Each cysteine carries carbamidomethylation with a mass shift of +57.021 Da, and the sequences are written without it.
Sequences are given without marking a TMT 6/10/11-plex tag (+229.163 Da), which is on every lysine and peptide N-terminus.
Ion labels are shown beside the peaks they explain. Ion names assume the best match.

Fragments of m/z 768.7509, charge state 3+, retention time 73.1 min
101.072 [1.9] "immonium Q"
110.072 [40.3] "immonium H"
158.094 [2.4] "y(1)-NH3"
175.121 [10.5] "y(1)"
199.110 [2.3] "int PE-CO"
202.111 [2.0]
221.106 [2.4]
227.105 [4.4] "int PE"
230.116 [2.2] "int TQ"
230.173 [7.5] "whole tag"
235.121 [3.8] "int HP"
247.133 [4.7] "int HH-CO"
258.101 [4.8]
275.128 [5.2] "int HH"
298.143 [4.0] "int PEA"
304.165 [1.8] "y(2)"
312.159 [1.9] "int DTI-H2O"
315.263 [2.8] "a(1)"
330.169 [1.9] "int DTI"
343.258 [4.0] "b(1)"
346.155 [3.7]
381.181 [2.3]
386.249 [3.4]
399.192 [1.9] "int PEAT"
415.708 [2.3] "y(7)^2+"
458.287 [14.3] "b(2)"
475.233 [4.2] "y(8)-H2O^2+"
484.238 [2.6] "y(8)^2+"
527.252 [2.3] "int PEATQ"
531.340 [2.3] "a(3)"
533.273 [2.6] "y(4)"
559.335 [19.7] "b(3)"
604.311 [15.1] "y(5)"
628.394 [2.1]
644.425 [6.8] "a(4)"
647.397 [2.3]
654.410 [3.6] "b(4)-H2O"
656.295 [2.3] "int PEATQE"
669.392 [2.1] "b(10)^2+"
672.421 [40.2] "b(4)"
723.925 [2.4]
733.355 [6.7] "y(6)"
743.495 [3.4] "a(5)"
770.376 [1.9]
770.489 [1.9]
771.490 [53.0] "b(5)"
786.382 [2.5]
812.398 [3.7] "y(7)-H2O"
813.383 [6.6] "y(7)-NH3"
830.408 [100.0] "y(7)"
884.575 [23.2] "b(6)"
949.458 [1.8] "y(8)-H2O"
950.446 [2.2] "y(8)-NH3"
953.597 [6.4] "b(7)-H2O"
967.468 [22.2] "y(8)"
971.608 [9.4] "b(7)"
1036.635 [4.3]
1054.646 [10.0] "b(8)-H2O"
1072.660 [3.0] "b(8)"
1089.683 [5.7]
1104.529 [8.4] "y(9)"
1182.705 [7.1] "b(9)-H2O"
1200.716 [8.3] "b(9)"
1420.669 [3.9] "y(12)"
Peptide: IDTIVISTQHHPEATQER
How sure: very high
Chemical formula: C96[13C]4H163N28[15N]O33
Theoretical neutral mass: 2303.2073 Da
Intensity explained: 92%
Backbone bonds with an ion: 16 of 17
Protein match: S-adenosylmethionine synthase (metK, B8FSB9)
Position in protein: 192-209
Observed mass: 2303.231 Da
Order taken from the database: T15-Q16

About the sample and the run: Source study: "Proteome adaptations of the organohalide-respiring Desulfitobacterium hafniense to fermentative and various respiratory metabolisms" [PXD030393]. Sample organism: Desulfitobacterium hafniense DCB-2. Recorded for this sample: strain: DCB-2; material: cells; extract: OFF-Gel peptide fraction; fraction: 04. The peptides result from digestion with trypsin. Spectra were acquired by HCD fragmentation; the instrument was Orbitrap Fusion Lumos.